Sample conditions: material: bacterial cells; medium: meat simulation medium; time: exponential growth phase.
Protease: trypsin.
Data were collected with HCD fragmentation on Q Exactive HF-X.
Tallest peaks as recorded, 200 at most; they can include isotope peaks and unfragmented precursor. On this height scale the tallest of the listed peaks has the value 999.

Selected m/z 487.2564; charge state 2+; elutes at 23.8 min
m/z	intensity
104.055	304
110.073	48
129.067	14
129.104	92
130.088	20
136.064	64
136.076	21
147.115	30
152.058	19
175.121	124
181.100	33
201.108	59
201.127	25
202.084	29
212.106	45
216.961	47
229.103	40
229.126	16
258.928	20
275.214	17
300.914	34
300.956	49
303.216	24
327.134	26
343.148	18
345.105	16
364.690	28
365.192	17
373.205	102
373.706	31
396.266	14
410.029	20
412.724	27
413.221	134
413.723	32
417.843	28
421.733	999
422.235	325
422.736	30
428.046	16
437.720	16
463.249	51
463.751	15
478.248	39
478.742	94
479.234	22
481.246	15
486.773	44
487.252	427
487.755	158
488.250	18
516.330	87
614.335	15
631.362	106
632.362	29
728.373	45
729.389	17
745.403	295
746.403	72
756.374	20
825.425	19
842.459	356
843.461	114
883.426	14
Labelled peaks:
175.121,y1
303.216,y2
516.330,y4
631.362,y5
745.403,y6
373.205,y6(2+)
842.459,y7
421.733,y7(2+)
229.103,b2
343.148,b3
614.335,y5-17
728.373,y6-17
364.690,y6-17(2+)
825.425,y7-17
412.724,y7-18(2+)
413.221,y7-17(2+)
201.108,a2
478.248,precursor-18(2+)
478.742,precursor-17(2+)
487.252,precursor(2+)
212.106,int. PN
327.134,int. PND
104.055,Imm-M
365.192,y6-17(2+) M+1
373.706,y6(2+) M+1
413.723,y7-17(2+) M+1
422.235,y7(2+) M+1
422.736,y7(2+) M+2
487.755,precursor(2+) M+1
632.362,y5 M+1
746.403,y6 M+1
843.461,y7 M+1
Candidate sequences:
#1 MPNDNVKR	99%
Mass error: +17.6 ppm
Matched intensity: 82%
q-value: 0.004
Measured neutral mass: 972.498 Da